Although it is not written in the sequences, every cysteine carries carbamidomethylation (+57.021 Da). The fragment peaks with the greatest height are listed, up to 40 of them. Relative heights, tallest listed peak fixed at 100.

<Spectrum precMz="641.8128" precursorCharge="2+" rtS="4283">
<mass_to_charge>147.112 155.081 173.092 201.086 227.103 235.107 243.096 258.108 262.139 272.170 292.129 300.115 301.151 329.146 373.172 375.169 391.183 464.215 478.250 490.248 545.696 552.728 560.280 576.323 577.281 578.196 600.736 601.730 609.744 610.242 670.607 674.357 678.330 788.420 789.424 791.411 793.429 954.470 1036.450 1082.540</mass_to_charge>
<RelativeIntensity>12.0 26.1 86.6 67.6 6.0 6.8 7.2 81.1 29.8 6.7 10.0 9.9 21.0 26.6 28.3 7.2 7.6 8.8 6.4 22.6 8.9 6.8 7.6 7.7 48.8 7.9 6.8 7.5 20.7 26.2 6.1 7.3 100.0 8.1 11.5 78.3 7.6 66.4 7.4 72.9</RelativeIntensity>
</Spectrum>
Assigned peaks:
147.112	y1 +K
262.139	y2 +D
391.183	y3 +E
490.248	y4 +V
577.281	y5 +S
678.330	y6 +T
791.411	y7 +L
954.470	y8 +Y
1082.540	y10 +GA
201.086	b2 +AE
258.108	b3 +G
329.146	b4 +A
373.172	y3-H2O
173.092	a2
301.151	a4
235.107	AY internal
292.129	GAY internal
Matches:
* AEGAYLTSVEDK (prob. 99%)
Molecular formula: C55H87N13O22
Precursor error: +1.7 ppm
Bond coverage: 10 of 11
From protein: Glutamate-1-semialdehyde 2,1-aminomutase (hemL, Q6MHT9)
Location: 41-52
Measured neutral mass: 1281.611 Da
Order not fixed by the main ion series: A1-E2

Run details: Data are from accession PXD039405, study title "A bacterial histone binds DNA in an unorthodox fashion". The sample was digested using trypsin. The spectra were recorded with HCD fragmentation.